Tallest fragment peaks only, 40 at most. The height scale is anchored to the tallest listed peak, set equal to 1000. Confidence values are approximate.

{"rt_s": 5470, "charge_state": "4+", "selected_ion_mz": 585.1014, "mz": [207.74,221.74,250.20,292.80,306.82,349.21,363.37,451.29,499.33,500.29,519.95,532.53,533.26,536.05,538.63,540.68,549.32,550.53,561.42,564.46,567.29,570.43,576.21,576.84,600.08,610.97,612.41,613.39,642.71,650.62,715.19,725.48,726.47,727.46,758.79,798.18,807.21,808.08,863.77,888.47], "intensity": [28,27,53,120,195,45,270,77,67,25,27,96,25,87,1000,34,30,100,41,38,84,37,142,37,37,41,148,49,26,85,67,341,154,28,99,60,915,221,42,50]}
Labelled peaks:
mz,ion
451.29,y1+ +K(+304.21)
564.46,y2+ +I
550.53,y7++
600.08,y8++ +V
650.62,y9++ +T
715.19,y10++ +E
758.79,y11++ +S
807.21,y12++ +P
538.63,y12+++
863.77,y13++ +L
576.21,y13+++
221.74,b1++ +(+304.21)-H
499.33,b2+ +G
250.20,b2++
612.41,b3+ +L
306.82,b3++
725.48,b4+ +L
363.37,b4++
519.95,b7++ +PSE
532.53,y12-H2O+++
500.29,b2+ isotope
613.39,b3+ isotope
726.47,b4+ isotope
Candidate: (+304.21)-HGLLPSETVAVVEHIK(+304.21) [0.99]
Modifications: a TMTpro tag on the N-terminus and a TMTpro tag on K16
Elemental formula: C94[13C]14H179N23[15N]4O29
Theoretical neutral mass: 2336.3713 Da
Precursor error: +2.2 ppm
Share of listed intensity explained: 80%
Bond coverage: 11 of 15
Protein match: Pyridoxal phosphate homeostasis protein (Plpbp, A0ABK0LN13)
Location: 154-169
Organism: Rattus norvegicus

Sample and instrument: Organism(s): Rattus norvegicus. Sample details: strain: Sprague Dawley; material: supraoptic nucleus (neuronal cell bodies); group: treatments mixed within TMT plex: control and 48 h water deprivation; fraction: 12. Proteins were digested with trypsin. Precursors were fragmented using CID; instrument: Orbitrap Fusion Lumos. The fragment scans are low resolution (about ±0.5 m/z).